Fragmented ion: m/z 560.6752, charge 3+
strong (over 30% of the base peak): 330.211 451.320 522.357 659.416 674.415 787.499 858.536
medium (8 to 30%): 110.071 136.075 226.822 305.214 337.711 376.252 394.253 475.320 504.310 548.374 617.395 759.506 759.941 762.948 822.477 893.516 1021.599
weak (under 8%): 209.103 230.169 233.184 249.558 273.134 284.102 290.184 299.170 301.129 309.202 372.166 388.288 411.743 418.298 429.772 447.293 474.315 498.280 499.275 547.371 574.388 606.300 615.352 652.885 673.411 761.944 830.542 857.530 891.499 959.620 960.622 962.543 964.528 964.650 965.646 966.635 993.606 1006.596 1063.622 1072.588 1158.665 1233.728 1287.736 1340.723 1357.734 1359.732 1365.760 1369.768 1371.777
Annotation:
y1 +K[+304.2071] 451.320
y2 +A 522.357
y3 +H 659.416
y3++ 330.211
y4 +Y 822.477
y4++ 411.743
y5 +A 893.516
y6 +I 1006.596
y7 +G 1063.622
y9 +GL 1233.728
y10++ +A 652.885
b1 +[+304.2071]-A 376.252
b2 +A 447.293
b3 +G 504.310
b4 +L 617.395
b5 +G 674.415
b6 +I 787.499
b7 +A 858.536
b8 +Y 1021.599
b9 +H 1158.665
b10++ +A 615.352
y10-NH3 1287.736
a6 759.506
a7 830.542
a8 993.606
internal HA 209.103
internal YH-CO 273.134
internal AGLG 299.170
internal YH 301.129
internal AYH 372.166
imm H 110.071
imm Y 136.075
tag ion 305.214
Sequence: [+304.2071]-AAGLGIAYHAK[+304.2071] (high, 99%)
Elemental formula: C65[13C]14H128N16[15N]4O19
Monoisotopic mass: 1679.0016 Da
Precursor mass error: +1.3 ppm
Neutral mass: 1679.004 Da

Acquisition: Digestion of the proteins employed trypsin. Acquisition was done on Orbitrap Fusion Lumos.